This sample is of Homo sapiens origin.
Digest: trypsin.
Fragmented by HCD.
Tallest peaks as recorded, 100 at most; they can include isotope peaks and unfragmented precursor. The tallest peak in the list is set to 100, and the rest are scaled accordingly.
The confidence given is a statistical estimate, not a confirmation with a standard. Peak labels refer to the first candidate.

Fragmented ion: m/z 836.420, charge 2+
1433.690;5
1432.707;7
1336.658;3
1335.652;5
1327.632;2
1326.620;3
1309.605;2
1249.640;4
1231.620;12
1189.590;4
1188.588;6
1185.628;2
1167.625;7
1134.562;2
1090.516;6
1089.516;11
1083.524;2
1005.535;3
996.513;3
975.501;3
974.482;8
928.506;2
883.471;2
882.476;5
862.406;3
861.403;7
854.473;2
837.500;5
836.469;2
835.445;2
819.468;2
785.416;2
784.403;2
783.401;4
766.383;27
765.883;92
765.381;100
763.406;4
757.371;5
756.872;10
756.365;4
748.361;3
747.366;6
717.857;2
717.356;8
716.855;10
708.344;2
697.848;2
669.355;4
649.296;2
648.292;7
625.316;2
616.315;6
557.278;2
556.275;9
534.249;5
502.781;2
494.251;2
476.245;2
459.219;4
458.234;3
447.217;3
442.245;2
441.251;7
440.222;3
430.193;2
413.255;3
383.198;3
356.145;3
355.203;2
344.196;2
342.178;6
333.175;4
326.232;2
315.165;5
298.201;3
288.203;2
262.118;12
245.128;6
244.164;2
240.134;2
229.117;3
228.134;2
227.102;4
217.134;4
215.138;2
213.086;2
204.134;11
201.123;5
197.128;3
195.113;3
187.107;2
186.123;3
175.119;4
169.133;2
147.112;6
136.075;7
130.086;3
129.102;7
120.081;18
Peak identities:
- F immonium, 120.081
- y1-H2O, 129.102
- y1-NH3, 130.086
- y1, 147.112
- y2-H2O, 186.123
- y2-NH3, 187.107
- internal PP, 195.113
- internal DL-CO, 201.123
- y2, 204.134
- internal PF-CO, 217.134
- internal LN, 228.134
- internal DL, 229.117
- b2, 240.134
- internal PF, 245.128
- y3-H2O, 315.165
- y3, 333.175
- internal PPF, 342.178
- internal PFV, 344.196
- y4-NH3, 430.193
- internal PPFV, 441.251
- y4, 447.217
- internal PFVD, 459.219
- y5, 534.249
- internal PPFVD, 556.275
- internal PPFVD iso1, 557.278
- y6, 648.292
- y6 iso1, 649.296
- internal PPFVDL, 669.355
- y13-NH3++, 708.344
- y13++, 716.855
- y13++ iso1, 717.356
- y13++ iso2, 717.857
- y7, 747.366
- y14-NH3++, 756.872
- y14-NH3++ iso1, 757.371
- y14++, 765.381
- y14++ iso1, 765.883
- y14++ iso2, 766.383
- y8, 861.403
- y8 iso1, 862.406
- y9, 974.482
- y10, 1089.516
- y10 iso1, 1090.516
- y11, 1188.588
- y11 iso1, 1189.590
- y12, 1335.652
- y12 iso1, 1336.658
- y13, 1432.707
Candidates, best first:
1) [+43.0058]-VPPFVDLNVNSNEGK, 99%
Mods: carbamylation on the N-terminus
Elemental formula: C73H114N20O25
Cleavages seen: 14 of 14
Protein's organism: Homo sapiens
Neutral mass: 1670.825 Da